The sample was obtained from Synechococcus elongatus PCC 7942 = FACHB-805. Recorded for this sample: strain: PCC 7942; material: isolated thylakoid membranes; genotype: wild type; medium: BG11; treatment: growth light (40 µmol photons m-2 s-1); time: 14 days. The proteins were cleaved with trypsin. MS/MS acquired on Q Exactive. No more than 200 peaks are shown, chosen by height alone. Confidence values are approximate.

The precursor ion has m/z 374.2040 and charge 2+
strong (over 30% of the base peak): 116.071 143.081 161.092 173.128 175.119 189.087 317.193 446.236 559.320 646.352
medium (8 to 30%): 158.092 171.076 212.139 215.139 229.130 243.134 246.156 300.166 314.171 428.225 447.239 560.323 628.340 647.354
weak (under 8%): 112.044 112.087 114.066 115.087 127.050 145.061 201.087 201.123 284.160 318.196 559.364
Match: TSLEAAR, very high
Modifications: none; Molecular formula: C30H54N10O12; Monoisotopic mass: 746.3923 Da; Error: +1.6 ppm; Cleavages seen: 6 of 6; Residues whose order the peaks leave open: none
Identified fragments: 175.12 -> y1, 246.16 -> y2, 317.19 -> y3, 446.24 -> y4, 559.32 -> y5, 646.35 -> y6, 189.09 -> b2, 158.09 -> y1-NH3, 229.13 -> y2-NH3, 300.17 -> y3-NH3, 428.23 -> y4-H2O, 628.34 -> y6-H2O, 171.08 -> b2-H2O, 284.16 -> b3-H2O, 161.09 -> a2, 115.09 -> internal-AA-CO, 143.08 -> internal-AA, 173.13 -> internal-SL-CO, 201.09 -> internal-EA, 201.12 -> internal-SL, 215.14 -> internal-LE-CO, 243.13 -> internal-LE, 314.17 -> internal-LEA, 112.09 -> immonium R-NH3, 318.20 -> y3 13C, 447.24 -> y4 13C, 560.32 -> y5 13C, 647.35 -> y6 13C